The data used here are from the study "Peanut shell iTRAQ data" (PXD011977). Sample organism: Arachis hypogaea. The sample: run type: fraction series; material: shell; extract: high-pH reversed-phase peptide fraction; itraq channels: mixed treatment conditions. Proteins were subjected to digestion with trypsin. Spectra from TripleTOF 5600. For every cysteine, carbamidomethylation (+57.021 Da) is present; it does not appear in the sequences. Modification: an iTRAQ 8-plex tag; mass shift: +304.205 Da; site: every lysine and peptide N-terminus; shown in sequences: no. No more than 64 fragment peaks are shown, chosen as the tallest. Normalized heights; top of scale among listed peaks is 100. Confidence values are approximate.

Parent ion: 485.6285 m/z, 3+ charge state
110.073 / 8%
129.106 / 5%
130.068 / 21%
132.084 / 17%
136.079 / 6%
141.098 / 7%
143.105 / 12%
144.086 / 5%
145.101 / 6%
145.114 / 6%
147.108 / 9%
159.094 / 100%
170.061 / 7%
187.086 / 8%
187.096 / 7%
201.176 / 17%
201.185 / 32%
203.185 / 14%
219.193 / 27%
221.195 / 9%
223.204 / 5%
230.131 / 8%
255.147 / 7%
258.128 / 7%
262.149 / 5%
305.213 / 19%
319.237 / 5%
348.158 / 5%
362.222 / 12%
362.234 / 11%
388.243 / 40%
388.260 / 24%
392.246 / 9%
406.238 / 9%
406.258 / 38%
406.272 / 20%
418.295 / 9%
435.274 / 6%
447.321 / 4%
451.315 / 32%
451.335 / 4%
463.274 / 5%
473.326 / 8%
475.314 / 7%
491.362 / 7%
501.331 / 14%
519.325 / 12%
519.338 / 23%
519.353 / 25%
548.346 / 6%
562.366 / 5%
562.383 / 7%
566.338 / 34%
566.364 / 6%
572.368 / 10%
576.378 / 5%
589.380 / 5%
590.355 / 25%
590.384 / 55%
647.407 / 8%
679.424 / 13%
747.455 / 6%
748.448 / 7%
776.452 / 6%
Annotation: y1 (451.315) | y2 (566.338) | y3 (679.424) | b1 (406.258) | b2 (519.338) | b3 (590.384) | b4 (776.452) | b2-18 (501.331) | b3-18 (572.368) | a3 (562.383) | imm W (159.094) | whole tag (305.213)
Candidate peptides:
1) TIAWLDK (0.99)
Modifications: only the fixed ones; Elemental formula: C54[13C]14H111N15[15N]2O17; Calculated monoisotopic mass: 1453.8754 Da; Cleavages seen: 6 of 6; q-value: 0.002; Neutral mass: 1453.864 Da